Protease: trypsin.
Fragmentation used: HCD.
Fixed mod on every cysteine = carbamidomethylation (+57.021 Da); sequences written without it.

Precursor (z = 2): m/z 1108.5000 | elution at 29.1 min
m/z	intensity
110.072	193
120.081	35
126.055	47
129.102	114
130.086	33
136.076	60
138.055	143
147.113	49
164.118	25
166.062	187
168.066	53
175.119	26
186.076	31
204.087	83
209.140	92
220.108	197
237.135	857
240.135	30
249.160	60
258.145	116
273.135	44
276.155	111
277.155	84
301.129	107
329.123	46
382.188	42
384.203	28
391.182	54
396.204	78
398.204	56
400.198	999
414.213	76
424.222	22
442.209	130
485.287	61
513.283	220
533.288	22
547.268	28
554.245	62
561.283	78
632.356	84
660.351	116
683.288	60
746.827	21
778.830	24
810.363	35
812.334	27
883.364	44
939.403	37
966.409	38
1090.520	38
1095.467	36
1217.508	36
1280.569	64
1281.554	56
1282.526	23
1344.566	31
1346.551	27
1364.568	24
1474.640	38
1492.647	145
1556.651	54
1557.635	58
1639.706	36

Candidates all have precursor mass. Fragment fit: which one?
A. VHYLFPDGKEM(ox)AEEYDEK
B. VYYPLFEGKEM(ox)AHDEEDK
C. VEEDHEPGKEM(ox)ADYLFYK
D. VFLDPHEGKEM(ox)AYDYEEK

A, sequence VHYLFPDGKEM(ox)AEEYDEK.

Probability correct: 0.99
Annotated peaks: 147.113 [y1], 276.155 [y2], 391.182 [y3], 554.245 [y4], 683.288 [y5], 812.334 [y6], 883.364 [y7], 1344.566 [y11], 1556.651 [y13], 778.830 [y13++], 237.135 [b2], 400.198 [b3], 513.283 [b4], 660.351 [b5], 129.102 [y1-H2O], 130.086 [y1-NH3], 258.145 [y2-H2O], 966.409 [y8-CH4SO], 1280.569 [y11-CH4SO], 1492.647 [y13-CH4SO], 746.827 [y13-CH4SO++], 1639.706 [y14-CH4SO], 382.188 [b3-H2O], 209.140 [a2], 485.287 [a4], 632.356 [a5], 249.160 [internal YL-CO], 273.135 [internal HY-CO], 277.155 [internal YL], 301.129 [internal HY], 398.204 [internal PDGK], 414.213 [internal HYL], 424.222 [internal YLF], 561.283 [internal HYLF], 110.072 [imm H], 120.081 [imm F], 136.076 [imm Y]